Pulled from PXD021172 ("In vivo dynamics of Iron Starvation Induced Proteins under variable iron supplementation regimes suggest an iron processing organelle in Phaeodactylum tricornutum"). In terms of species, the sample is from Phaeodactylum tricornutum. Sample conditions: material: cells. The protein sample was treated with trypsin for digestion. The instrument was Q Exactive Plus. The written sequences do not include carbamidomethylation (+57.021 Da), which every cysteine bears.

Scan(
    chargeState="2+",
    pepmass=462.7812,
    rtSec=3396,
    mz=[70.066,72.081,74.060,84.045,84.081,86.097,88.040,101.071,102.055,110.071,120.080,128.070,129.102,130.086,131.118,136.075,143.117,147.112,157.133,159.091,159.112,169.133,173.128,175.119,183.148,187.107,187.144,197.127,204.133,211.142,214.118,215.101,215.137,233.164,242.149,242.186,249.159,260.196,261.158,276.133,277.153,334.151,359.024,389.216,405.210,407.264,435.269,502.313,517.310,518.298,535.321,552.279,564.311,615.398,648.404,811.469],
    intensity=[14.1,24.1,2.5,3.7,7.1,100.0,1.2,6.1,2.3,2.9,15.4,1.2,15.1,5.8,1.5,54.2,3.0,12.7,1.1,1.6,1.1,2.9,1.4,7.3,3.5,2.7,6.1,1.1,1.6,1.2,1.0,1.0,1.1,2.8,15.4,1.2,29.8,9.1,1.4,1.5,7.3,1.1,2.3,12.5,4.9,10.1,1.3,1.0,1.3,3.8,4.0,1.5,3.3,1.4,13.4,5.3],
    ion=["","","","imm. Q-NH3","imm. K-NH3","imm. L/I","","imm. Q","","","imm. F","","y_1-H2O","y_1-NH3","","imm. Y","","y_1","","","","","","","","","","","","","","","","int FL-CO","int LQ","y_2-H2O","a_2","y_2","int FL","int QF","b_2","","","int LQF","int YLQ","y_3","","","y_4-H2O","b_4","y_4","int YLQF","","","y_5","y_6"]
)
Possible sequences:
1. LYLQFLK (0.99)
Chemical formula: C47H73N9O10; Error: -0.2 ppm; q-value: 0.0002; Precursor neutral mass: 923.548 Da; Residues the ladder does not order: none